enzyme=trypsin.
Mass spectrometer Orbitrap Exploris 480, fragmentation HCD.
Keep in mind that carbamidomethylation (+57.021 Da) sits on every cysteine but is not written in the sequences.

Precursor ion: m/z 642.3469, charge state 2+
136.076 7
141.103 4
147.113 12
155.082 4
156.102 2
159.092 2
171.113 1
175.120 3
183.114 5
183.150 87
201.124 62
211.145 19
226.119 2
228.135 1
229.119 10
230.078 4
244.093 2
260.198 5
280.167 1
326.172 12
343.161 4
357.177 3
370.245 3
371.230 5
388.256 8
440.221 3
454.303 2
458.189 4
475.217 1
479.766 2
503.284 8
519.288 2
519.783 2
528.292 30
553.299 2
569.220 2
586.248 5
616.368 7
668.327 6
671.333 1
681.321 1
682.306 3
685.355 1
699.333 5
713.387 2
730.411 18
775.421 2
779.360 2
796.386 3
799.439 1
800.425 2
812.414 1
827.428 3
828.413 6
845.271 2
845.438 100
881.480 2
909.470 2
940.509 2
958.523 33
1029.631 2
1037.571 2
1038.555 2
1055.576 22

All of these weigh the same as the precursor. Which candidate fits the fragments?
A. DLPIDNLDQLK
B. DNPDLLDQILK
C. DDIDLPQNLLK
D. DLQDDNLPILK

Option A, DLPIDNLDQLK. Per candidate, the matched b and y ions number 14 for A, 5 for B, 2 for C and 6 for D.

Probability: 0.99
What each peak is:
y1	147.11
int LP-CO	183.15
a2	201.12
int LP	211.15
int NL	228.14
b2	229.12
int DN	230.08
int DQ	244.09
y2	260.20
b3	326.17
int IDN	343.16
int LDQ	357.18
y3-H2O	370.25
y3-NH3	371.23
y3	388.26
int DNLD	458.19
y8++	479.77
y4	503.28
y9-H2O++	519.29
y9-NH3++	519.78
y9++	528.29
int PIDNL	553.30
y5	616.37
b6	668.33
y6-NH3	713.39
y6	730.41
y7-H2O	827.43
y7-NH3	828.41
y7	845.44
y8-H2O	940.51
y8	958.52
y9-H2O	1037.57
y9-NH3	1038.56
y9	1055.58